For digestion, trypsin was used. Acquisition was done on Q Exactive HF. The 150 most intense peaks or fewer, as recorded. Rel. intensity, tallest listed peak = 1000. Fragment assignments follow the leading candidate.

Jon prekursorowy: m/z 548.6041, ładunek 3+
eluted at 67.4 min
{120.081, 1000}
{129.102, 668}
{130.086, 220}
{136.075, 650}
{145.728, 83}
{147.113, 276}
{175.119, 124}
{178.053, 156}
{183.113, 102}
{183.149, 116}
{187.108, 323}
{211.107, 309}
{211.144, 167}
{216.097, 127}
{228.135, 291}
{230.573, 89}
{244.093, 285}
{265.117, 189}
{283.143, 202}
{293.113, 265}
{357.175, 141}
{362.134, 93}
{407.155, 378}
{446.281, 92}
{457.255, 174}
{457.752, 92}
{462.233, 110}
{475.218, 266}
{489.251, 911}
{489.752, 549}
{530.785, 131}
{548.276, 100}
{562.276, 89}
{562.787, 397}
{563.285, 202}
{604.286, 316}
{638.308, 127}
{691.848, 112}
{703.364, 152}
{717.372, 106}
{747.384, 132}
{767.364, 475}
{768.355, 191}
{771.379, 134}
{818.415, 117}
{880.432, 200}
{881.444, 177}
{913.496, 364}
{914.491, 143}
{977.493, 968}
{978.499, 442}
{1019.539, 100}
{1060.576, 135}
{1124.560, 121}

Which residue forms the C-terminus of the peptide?
Lysine (K)

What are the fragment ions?
y1 +K	147.113
y5	638.308
y6 +E	767.364
y7 +I	880.432
y8 +P	977.493
y8^2	489.251
y9 +F	1124.560
y9^2	562.787
b2 +LN	228.135
b3 +E	357.175
y1-18	129.102
y1-17	130.086
y6-64	703.364
y8-64	913.496
y8-64^2	457.255
y9-64^2	530.785
b2-17	211.107
internal-PI-28	183.149
internal-PI	211.144
internal-NE-28	216.097
internal-NE	244.093
internal-EY-28	265.117
internal-EY	293.113
internal-NEY	407.155
imm F	120.081
imm Y	136.075
y8-64^2 isotope	457.752
y8^2 isotope	489.752
y9^2 isotope	563.285
y8-64 isotope	914.491
y8 isotope	978.499

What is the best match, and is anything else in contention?
LNEYFPIEEM(ox)KSK (secure)

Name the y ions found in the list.
y1, y5, y6, y7, y8 and y9.

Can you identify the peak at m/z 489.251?
m/z 489.251 is assigned as y8^2, that is, the last 8 residues (PIEEMKSK), charge 2+.

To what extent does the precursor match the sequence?
From the calculated m/z, 548.6044, an error of -0.5 ppm follows.